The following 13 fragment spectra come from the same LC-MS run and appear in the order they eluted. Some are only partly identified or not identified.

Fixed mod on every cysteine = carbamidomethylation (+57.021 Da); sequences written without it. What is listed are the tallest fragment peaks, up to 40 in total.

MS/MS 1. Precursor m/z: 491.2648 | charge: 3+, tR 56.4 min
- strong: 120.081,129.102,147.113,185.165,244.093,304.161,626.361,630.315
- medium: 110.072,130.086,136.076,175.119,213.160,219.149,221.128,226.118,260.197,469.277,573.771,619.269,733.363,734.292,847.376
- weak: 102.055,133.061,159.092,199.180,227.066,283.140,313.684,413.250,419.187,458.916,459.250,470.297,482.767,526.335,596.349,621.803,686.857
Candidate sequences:
#1 VLLGNKLDAEDER 99%
Mods: none
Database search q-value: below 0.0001
Neutral mass: 1470.773 Da
Peak labels:
* 102.055 = E immonium
* 175.119 = y(1)
* 185.165 = a(2)
* 213.160 = b(2)
* 304.161 = y(2)
* 413.250 = int LGNK
* 419.187 = y(3)
* 573.771 = y(10)²⁺
* 619.269 = y(5)
* 621.803 = y(11)-NH3²⁺
* 630.315 = y(11)²⁺
* 686.857 = y(12)²⁺
* 734.292 = y(6)
* 847.376 = y(7)

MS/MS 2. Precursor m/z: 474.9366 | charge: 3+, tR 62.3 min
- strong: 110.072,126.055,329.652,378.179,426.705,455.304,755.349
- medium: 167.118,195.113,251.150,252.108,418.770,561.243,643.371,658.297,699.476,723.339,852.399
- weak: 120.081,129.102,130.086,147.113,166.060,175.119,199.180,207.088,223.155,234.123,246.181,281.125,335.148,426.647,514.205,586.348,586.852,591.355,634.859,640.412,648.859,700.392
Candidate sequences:
#1 HNFDLRPGVIVR 90%
Mods: none
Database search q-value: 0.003
Neutral mass: 1421.788 Da
Peak labels:
* 110.072 = H immonium
* 120.081 = F immonium
* 175.119 = y(1)
* 252.108 = b(2)
* 455.304 = y(8)²⁺
* 514.205 = b(4)
* 586.348 = y(10)²⁺
* 586.852 = y(10)²⁺ iso1
* 634.859 = y(11)-NH3²⁺
* 640.412 = y(6)
* 643.371 = y(11)²⁺

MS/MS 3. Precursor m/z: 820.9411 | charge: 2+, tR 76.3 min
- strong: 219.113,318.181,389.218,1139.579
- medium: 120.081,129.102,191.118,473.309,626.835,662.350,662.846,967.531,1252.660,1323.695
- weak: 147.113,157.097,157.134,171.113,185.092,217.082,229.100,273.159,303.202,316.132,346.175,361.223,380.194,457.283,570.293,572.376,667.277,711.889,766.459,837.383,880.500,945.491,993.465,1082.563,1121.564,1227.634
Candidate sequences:
#1 AFVAIGDSNGHVGLGVK 99%
Mods: none
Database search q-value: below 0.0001
Neutral mass: 1639.868 Da
Peak labels:
* 120.081 = F immonium
* 129.102 = y(1)-H2O
* 147.113 = y(1)
* 157.097 = int VG
* 171.113 = int VA
* 191.118 = a(2)
* 219.113 = b(2)
* 303.202 = y(3)
* 318.181 = b(3)
* 361.223 = a(4)
* 389.218 = b(4)
* 473.309 = y(5)
* 570.293 = y(12)²⁺
* 572.376 = y(6)
* 626.835 = y(13)²⁺
* 662.350 = y(14)²⁺
* 662.846 = y(14)²⁺ iso1
* 711.889 = y(15)²⁺
* 766.459 = y(8)
* 880.500 = y(9)
* 967.531 = y(10)
* 1082.563 = y(11)
* 1121.564 = y(12)-H2O
* 1139.579 = y(12)
* 1252.660 = y(13)
* 1323.695 = y(14)

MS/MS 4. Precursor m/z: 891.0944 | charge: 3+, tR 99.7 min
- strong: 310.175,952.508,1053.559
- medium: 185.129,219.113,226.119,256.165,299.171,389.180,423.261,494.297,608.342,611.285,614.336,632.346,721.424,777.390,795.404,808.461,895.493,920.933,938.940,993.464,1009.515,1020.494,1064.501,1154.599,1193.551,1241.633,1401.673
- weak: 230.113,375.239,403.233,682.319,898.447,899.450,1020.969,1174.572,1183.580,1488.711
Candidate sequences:
#1 AIAFTQYPQYSCSTTGSSINAIYK 99%
Mods: only the fixed ones
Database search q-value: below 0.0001
Neutral mass: 2670.261 Da
Peak labels:
* 185.129 = b(2)
* 219.113 = int AF
* 226.119 = int PQ
* 230.113 = int TQ
* 256.165 = b(3)
* 299.171 = int INA
* 310.175 = y(2)
* 375.239 = a(4)
* 389.180 = int QYP
* 403.233 = b(4)
* 423.261 = y(3)
* 494.297 = y(4)
* 608.342 = y(5)
* 614.336 = b(6)-H2O
* 632.346 = b(6)
* 721.424 = y(6)
* 777.390 = b(7)-H2O
* 795.404 = b(7)
* 808.461 = y(7)
* 895.493 = y(8)
* 938.940 = y(17)²⁺
* 952.508 = y(9)
* 1053.559 = y(10)
* 1154.599 = y(11)
* 1183.580 = b(10)
* 1241.633 = y(12)
* 1401.673 = y(13)
* 1488.711 = y(14)

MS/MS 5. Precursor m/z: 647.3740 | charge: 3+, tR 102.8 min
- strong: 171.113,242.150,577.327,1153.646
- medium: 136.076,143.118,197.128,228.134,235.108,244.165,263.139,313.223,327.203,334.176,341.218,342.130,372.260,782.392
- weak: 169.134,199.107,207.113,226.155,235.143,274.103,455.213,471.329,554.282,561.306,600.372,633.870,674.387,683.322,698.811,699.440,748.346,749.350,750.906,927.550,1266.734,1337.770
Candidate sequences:
#1 IGAVVYALPEDLVEVKPK 99%
Mods: none
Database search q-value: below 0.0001
Neutral mass: 1939.100 Da
Peak labels:
* 136.076 = Y immonium
* 143.118 = a(2)
* 171.113 = b(2)
* 207.113 = int YA-CO
* 226.155 = y(2)-H2O
* 228.134 = int GAV
* 235.108 = int YA
* 235.143 = int VY-CO
* 242.150 = b(3)
* 244.165 = y(2)
* 263.139 = int VY
* 313.223 = a(4)
* 327.203 = int GAVV
* 334.176 = int VYA
* 341.218 = b(4)
* 342.130 = int PED
* 372.260 = y(3)
* 455.213 = int LPED
* 471.329 = y(4)
* 554.282 = int PEDLV
* 577.327 = y(10)²⁺
* 600.372 = y(5)
* 633.870 = y(11)²⁺
* 674.387 = b(7)
* 683.322 = int PEDLVE
* 699.440 = y(6)
* 927.550 = y(8)
* 1153.646 = y(10)
* 1266.734 = y(11)
* 1337.770 = y(12)

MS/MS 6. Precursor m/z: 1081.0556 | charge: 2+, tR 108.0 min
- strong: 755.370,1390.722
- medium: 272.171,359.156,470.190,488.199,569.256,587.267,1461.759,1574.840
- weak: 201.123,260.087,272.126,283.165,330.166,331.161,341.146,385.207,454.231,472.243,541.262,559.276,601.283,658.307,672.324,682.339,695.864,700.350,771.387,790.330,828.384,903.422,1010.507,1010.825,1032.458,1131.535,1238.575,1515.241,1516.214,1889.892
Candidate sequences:
#1 EVSDGVIAPSYQNEALEVLK 60%
#2 another sequence or form 40%
Neutral mass: 2160.097 Da
Peak labels:
* 201.123 = a(2)
* 260.087 = int SDG
* 272.126 = int DGV
* 359.156 = int VSDG
* 385.207 = int DGVI
* 470.190 = b(5)-H2O
* 488.199 = b(5)
* 559.276 = a(6)
* 569.256 = b(6)-H2O
* 587.267 = b(6)
* 682.339 = b(7)-H2O
* 695.864 = y(12)²⁺
* 700.350 = b(7)
* 771.387 = b(8)
* 1390.722 = y(12)
* 1461.759 = y(13)
* 1574.840 = y(14)

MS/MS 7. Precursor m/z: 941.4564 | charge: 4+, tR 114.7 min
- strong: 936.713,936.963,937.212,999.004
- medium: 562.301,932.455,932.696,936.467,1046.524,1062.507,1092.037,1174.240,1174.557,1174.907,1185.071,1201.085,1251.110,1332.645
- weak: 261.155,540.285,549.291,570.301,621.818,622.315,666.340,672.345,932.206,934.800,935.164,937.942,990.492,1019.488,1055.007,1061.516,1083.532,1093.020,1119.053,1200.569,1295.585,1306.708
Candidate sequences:
#1 FGEEVDYSTGPIVWGEPGTNGQHAFYQLIHQGTK 60%
#2 another sequence or form 40%
Neutral mass: 3761.796 Da
Peak labels:
* 570.301 = y(5)
* 666.340 = y(18)³⁺
* 990.492 = y(18)-NH3²⁺
* 999.004 = y(18)²⁺
* 1055.007 = y(19)-NH3²⁺
* 1083.532 = y(20)-NH3²⁺
* 1092.037 = y(20)²⁺
* 1185.071 = y(21)²⁺
* 1295.585 = b(12)

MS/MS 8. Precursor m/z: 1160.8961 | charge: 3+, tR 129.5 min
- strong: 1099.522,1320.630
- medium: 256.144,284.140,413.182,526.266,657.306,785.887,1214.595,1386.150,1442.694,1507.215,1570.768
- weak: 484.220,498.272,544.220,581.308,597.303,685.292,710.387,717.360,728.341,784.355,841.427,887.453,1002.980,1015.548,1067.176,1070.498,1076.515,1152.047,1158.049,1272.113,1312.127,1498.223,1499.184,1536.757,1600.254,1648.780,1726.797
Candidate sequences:
#1 ALPWEIMPDLYFYRDPEEAEKEEQAALAR 99%
Mods: none
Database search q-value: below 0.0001
Neutral mass: 3479.666 Da
Peak labels:
* 256.144 = int PW-CO
* 284.140 = int PW
* 413.182 = int PWE
* 526.266 = int LPWE
* 597.303 = b(5)
* 657.306 = int PWEIM
* 710.387 = b(6)
* 785.887 = y(14)²⁺
* 841.427 = b(7)
* 887.453 = y(8)
* 1002.980 = y(17)²⁺
* 1015.548 = y(9)
* 1067.176 = y(26)³⁺
* 1076.515 = y(18)²⁺
* 1099.522 = y(27)³⁺
* 1158.049 = y(19)²⁺
* 1214.595 = y(20)²⁺
* 1272.113 = y(21)²⁺
* 1312.127 = y(22)-NH3²⁺
* 1320.630 = y(22)²⁺
* 1386.150 = y(23)²⁺
* 1442.694 = y(24)²⁺
* 1507.215 = y(25)²⁺
* 1570.768 = y(14)
* 1600.254 = y(26)²⁺
* 1648.780 = y(27)²⁺

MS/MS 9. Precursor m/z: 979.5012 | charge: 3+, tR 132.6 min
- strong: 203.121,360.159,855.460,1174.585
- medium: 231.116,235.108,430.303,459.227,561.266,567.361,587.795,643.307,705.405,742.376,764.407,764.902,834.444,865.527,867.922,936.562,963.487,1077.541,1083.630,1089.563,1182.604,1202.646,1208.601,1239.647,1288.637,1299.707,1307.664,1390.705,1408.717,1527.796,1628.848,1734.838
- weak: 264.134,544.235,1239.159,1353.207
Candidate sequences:
#1 YALPPGEYVVIPTTFNPNEEGNFVLR 90%
Mods: none
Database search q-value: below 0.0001
Neutral mass: 2935.482 Da
Peak labels:
* 235.108 = b(2)
* 561.266 = int PTTFN
* 587.795 = y(10)²⁺
* 643.307 = int PPGEYV
* 705.405 = y(6)
* 834.444 = y(7)
* 867.922 = y(15)²⁺
* 963.487 = y(8)
* 1077.541 = y(9)
* 1089.563 = b(10)
* 1174.585 = y(10)
* 1202.646 = b(11)
* 1288.637 = y(11)
* 1299.707 = b(12)
* 1734.838 = y(15)
Probably mixed in: MVEVLAEEAHVVTPMSEFAGQIHAIVK, 3+, precursor 979.17. Ions: b(2) 231.116, b(3) 360.159, y(4) 430.303, b(4) 459.227, y(5) 567.361, y(8) 865.527, y(9) 936.562, y(10) 1083.630, b(11) 1208.601, b(12) 1307.664, b(13) 1408.717, y(14) 1527.796, y(15) 1628.848

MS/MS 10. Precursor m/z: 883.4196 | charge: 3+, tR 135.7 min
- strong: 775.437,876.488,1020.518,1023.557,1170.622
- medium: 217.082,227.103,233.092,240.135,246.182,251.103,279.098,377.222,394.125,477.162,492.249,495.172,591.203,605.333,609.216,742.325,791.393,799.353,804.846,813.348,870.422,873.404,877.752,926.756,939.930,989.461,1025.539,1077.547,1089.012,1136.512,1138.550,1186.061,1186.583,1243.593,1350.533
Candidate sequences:
#1 YDDTNPEKEEEKFFTGILDMVK 99%
Mods: none
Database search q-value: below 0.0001
Neutral mass: 2647.237 Da
Peak labels:
* 217.082 = int DT
* 227.103 = int PE
* 246.182 = y(2)
* 251.103 = a(2)
* 279.098 = b(2)
* 377.222 = y(3)
* 394.125 = b(3)
* 477.162 = b(4)-H2O
* 492.249 = y(4)
* 495.172 = b(4)
* 591.203 = b(5)-H2O
* 605.333 = y(5)
* 609.216 = b(5)
* 742.325 = int PEKEEE
* 775.437 = y(7)
* 804.846 = b(13)-NH3²⁺
* 813.348 = b(13)²⁺
* 876.488 = y(8)
* 877.752 = p-NH3³⁺
* 1020.518 = y(17)²⁺
* 1023.557 = y(9)
* 1077.547 = y(18)²⁺
* 1136.512 = b(19)²⁺
* 1170.622 = y(10)
* 1350.533 = b(11)

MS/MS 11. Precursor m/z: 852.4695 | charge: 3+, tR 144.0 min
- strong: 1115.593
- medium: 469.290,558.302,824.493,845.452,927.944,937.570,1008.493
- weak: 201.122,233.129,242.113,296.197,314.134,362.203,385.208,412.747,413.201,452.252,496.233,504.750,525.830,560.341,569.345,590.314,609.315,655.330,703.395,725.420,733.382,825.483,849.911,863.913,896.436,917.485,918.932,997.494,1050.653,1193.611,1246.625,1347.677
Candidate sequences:
#1 LPTSVQVVLLSATMPTDVLEVTNK 90%
Mods: none
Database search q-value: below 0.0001
Neutral mass: 2554.387 Da
Peak labels:
* 201.122 = int LS
* 314.134 = int PTD
* 362.203 = y(3)
* 385.208 = int PTSV
* 413.201 = int PTDV
* 558.302 = y(10)²⁺
* 590.314 = y(5)
* 609.315 = b(6)-NH3
* 655.330 = int PTDVLE
* 703.395 = y(6)
* 725.420 = b(7)
* 824.493 = b(8)
* 917.485 = y(8)
* 937.570 = b(9)
* 1050.653 = b(10)
* 1115.593 = y(10)
* 1246.625 = y(11)
* 1347.677 = y(12)

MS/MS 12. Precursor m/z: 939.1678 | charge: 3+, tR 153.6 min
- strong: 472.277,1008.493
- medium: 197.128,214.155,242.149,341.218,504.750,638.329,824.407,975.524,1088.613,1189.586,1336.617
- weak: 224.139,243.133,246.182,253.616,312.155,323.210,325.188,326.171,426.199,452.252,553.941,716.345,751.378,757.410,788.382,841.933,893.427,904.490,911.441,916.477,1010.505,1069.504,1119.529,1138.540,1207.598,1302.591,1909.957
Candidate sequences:
#1 IQGVKDFQWSPVDNIIAFWVPEVK 90%
Mods: none
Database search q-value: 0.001
Neutral mass: 2814.482 Da
Peak labels:
* 214.155 = a(2)
* 224.139 = b(2)-H2O
* 242.149 = b(2)
* 246.182 = y(2)
* 312.155 = int PVD
* 326.171 = int VPE
* 341.218 = int NII
* 426.199 = int PVDN
* 472.277 = y(4)
* 757.410 = y(6)
* 904.490 = y(7)
* 916.477 = b(8)
* 975.524 = y(8)
* 1088.613 = y(9)
* 1189.586 = b(10)

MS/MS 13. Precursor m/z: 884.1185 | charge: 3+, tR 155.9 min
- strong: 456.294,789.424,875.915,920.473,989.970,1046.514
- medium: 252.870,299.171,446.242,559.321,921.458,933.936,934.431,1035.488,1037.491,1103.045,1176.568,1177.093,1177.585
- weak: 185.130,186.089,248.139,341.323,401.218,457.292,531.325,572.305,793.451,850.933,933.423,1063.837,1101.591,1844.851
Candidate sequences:
#1 GLQFLILDEADRMLDMGFEPAIR 90%
Mods: none
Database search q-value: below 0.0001
Neutral mass: 2649.334 Da
Peak labels:
* 185.130 = int AI
* 299.171 = b(3)
* 446.242 = b(4)
* 456.294 = y(4)
* 531.325 = a(5)
* 559.321 = b(5)
* 789.424 = y(7)
* 875.915 = y(15)²⁺
* 920.473 = y(8)
* 933.423 = y(16)²⁺
* 989.970 = y(17)²⁺
* 1035.488 = y(9)
* 1037.491 = y(18)-H2O²⁺
* 1046.514 = y(18)²⁺
* 1103.045 = y(19)²⁺
* 1176.568 = y(20)²⁺

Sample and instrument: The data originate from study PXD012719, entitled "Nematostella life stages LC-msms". The material is from Nematostella vectensis. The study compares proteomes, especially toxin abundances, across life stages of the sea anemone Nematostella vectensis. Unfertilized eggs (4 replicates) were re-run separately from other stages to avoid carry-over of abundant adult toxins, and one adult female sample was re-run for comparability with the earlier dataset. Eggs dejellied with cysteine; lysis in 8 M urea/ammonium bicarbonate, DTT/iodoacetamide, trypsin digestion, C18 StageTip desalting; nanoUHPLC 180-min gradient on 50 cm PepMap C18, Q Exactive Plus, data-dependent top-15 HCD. Protein digestion was performed with trypsin. The fragments were produced by HCD.